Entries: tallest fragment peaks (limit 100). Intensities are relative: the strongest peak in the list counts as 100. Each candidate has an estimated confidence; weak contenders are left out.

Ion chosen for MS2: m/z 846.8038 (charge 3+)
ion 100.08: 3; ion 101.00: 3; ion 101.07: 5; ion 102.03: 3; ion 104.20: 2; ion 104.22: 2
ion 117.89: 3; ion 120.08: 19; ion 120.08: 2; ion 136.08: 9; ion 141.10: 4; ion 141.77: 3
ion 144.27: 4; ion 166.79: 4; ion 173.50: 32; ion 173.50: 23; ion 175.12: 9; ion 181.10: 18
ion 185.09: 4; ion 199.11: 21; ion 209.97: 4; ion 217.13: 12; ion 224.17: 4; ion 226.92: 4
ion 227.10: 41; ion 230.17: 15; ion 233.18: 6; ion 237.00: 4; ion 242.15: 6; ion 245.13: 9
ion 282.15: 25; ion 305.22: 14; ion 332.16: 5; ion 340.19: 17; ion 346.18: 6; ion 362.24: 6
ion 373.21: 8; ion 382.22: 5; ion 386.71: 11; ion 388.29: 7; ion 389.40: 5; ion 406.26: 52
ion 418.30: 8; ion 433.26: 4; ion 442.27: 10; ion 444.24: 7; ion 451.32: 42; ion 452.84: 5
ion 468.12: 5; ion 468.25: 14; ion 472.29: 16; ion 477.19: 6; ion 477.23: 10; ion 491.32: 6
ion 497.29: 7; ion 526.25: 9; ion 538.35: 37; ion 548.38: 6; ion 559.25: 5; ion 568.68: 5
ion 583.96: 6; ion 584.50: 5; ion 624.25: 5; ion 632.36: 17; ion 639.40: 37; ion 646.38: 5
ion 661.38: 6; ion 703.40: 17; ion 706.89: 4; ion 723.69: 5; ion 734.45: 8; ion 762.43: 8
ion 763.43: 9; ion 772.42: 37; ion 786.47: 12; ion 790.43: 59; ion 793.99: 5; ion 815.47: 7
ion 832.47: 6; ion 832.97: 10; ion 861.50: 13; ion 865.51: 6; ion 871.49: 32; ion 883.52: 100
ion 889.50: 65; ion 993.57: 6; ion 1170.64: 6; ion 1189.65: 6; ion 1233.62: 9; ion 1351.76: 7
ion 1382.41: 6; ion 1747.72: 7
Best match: [TMTpro]-TPEASVPTTPELQPFTSK[TMTpro]
Certainty: high
Chemical formula: C102[13C]14H186N22[15N]4O36
Precursor error: +0.8 ppm
Intensity explained: 65%
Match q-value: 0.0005
Measured neutral mass: 2537.390 Da
Annotation: 883.52 y_5 | 889.50 b_6 | 790.43 b_5 | 406.26 b_1 | 451.32 y_1 | 227.10 internal PE | 538.35 y_2 | 772.42 b_5-H2O | 639.40 y_3 | 871.49 b_6-H2O | 199.11 internal PT | 120.08 Imm-F | 181.10 internal PT-H2O | 632.36 b_3 | 340.19 internal PEL | 703.40 b_4 | 305.22 intact tag | 468.25 internal PELQ | 861.50 a_6 | 217.13 internal PF-CO | 786.47 y_4 | 442.27 y_5++ | 245.13 internal PF | 526.25 internal PTTPE | 762.43 a_5 | 497.29 y_6-H2O++ | 1170.64 b_9-H2O | 865.51 y_5-H2O | 993.57 y_6-H2O | 346.18 internal PFT | 242.15 internal LQ | 101.07 Imm-Q | 433.26 y_5-H2O++

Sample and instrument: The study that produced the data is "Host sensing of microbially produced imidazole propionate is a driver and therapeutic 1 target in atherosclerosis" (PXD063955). Origin (species): Mus musculus. Proteins were proteolysed with trypsin. MS/MS on Orbitrap Fusion, fragmentation by HCD.